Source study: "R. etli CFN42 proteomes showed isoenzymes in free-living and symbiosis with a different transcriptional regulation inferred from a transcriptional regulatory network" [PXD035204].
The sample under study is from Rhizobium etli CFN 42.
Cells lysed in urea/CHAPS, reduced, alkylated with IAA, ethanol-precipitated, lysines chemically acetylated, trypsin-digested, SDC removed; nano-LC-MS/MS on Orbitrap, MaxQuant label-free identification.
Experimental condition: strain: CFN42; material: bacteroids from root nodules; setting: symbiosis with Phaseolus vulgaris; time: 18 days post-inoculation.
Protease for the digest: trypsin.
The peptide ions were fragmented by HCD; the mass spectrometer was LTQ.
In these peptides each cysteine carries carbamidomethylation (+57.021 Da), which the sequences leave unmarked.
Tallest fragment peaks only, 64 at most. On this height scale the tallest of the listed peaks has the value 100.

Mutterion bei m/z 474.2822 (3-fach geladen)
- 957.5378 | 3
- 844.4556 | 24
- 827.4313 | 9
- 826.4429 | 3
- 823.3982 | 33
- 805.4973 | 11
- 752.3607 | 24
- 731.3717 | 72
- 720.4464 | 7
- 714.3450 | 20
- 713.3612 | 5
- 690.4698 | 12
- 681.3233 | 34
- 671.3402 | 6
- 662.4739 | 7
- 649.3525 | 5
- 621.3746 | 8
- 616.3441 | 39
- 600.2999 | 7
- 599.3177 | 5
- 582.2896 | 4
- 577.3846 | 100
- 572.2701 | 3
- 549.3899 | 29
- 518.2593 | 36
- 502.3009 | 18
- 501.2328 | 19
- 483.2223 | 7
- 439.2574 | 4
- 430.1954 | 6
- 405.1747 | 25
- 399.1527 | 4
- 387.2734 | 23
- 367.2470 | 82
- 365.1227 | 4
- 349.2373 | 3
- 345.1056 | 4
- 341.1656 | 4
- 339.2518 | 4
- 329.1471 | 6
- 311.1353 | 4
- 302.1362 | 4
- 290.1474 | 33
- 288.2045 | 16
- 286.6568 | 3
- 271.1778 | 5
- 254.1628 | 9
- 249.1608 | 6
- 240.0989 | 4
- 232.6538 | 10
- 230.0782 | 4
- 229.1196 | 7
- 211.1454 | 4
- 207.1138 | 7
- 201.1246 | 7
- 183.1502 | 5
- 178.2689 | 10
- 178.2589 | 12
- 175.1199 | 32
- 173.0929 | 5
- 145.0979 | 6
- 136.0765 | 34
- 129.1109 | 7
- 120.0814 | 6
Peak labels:
175.1199 → y1 +R
288.2045 → y2 +L
387.2734 → y3 +V
502.3009 → y4 +D
616.3441 → y5 +N
731.3717 → y6 +D
844.4556 → y7 +L
957.5378 → y8 +L
254.1628 → b2 +RP
367.2470 → b3 +I
232.6538 → b4^2 +P
577.3846 → b5 +L
690.4698 → b6 +L
805.4973 → b7 +D
271.1778 → y2-NH3
599.3177 → y5-NH3
713.3612 → y6-H2O
714.3450 → y6-NH3
826.4429 → y7-H2O
827.4313 → y7-NH3
349.2373 → b3-H2O
339.2518 → a3
549.3899 → a5
662.4739 → a6
183.1502 → internal PI-CO
201.1246 → internal LD-CO
211.1454 → internal PI
229.1196 → internal LD
230.0782 → internal DN
329.1471 → internal NDV
345.1056 → internal DND
439.2574 → internal PLLD
Sequence: RPIPLLDNDVLR (prob. 99%)
Modifications: none
Molecular formula: C63H109N19O18
Monoisotopic mass: 1419.8198 Da
Mass error: +3.5 ppm
Share of listed intensity explained: 61%
Protein: HTH-type transcriptional regulator TtuA (RHE_CH02498, Q2K7B1)
Residues: 7-18
Species: Rhizobium etli
Precursor neutral mass: 1419.825 Da
Order taken from the database: R1-P2